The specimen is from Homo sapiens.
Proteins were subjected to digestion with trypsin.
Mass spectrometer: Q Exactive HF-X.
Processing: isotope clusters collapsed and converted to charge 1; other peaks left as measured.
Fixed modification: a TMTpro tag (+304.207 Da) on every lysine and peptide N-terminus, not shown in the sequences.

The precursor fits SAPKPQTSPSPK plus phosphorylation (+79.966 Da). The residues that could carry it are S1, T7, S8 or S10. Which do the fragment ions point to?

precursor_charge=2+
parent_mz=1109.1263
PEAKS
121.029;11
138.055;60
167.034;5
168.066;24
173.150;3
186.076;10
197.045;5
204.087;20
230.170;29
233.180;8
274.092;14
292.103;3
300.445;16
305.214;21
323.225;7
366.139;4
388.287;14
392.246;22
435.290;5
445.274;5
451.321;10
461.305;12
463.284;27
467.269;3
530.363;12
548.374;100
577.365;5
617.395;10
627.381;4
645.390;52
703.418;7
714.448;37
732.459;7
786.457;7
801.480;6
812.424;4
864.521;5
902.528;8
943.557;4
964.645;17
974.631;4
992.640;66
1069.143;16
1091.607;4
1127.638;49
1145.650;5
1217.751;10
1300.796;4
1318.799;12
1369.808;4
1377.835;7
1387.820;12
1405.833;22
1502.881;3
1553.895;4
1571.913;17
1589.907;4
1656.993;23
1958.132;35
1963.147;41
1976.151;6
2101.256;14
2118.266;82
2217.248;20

b(8)++ at 703.418, y(4) at 812.424 and b(8) at 1405.833 will fit S10 but will not fit S8. Judged by b(8)++ at 703.418, b(7) at 1318.799 and b(8) at 1405.833, the fit is to S10 and not to T7. Fits S10, not S1: b(2) at 463.284, b(4) at 992.640 and b(8) at 1405.833. The peptide is SAPKPQTSPS(+79.97)PK, with the modification on S10.

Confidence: secure, 99%
Interpreted peaks: 548.37 -> y(2), 992.64 -> b(4), 1127.64 -> y(8)-H3PO4, 714.45 -> y(4)-H3PO4, 463.28 -> b(2), 1656.99 -> y(10)-H3PO4, 1405.83 -> b(8), 392.25 -> b(1), 305.21 -> cleaved tag, 2217.25 -> precursor, 964.65 -> a(4), 1571.91 -> b(10)-H3PO4, 530.36 -> y(2)-H2O, 1387.82 -> b(8)-H2O, 1318.80 -> b(7), 1217.75 -> b(6), 617.40 -> y(3)-H3PO4, 451.32 -> y(1), 902.53 -> y(6)-H3PO4, 786.46 -> b(10)-H3PO4++, 703.42 -> b(8)++, 1377.84 -> a(8), 801.48 -> y(5)-H3PO4, 445.27 -> b(2)-H2O, 435.29 -> a(2), 864.52 -> y(11)-H3PO4++, 974.63 -> b(4)-H2O, 812.42 -> y(4), 1300.80 -> b(7)-H2O, 943.56 -> internal-PKPQTS, 1502.88 -> b(9)